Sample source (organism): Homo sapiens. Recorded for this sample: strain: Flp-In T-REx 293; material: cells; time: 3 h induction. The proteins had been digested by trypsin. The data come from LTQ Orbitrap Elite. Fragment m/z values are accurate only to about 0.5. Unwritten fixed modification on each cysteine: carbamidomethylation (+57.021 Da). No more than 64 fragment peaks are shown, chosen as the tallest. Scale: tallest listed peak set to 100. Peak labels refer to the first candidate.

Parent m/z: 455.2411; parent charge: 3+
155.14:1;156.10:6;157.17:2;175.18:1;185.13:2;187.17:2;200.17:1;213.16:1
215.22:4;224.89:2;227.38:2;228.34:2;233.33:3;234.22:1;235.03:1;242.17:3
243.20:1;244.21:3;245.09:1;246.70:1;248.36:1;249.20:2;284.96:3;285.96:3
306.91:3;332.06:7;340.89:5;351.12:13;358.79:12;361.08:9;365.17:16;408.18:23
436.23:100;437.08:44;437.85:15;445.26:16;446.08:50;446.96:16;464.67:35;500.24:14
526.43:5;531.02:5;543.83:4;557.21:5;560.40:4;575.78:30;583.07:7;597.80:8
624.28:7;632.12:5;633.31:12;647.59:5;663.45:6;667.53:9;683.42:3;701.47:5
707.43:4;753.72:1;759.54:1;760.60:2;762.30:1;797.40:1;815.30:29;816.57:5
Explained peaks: y3 (365.17), y4 (436.23), y6 (663.45), b8 (701.47), b8 2+ (351.12), b9 (815.30), b9 2+ (408.18), b10 2+ (464.67), b11 2+ (500.24), b12 2+ (543.83)
Top candidate: TPAAAAAM(+15.99)NLASPR(+6.02)
Conf.: 0.99
PTMs: oxidation on M8 and a heavy SILAC label on R14 | Elemental formula: C50[13C]6H96N18O19S | Theoretical neutral mass: 1362.7021 Da | Precursor mass error: -0.5 ppm | Share of listed intensity explained: 41%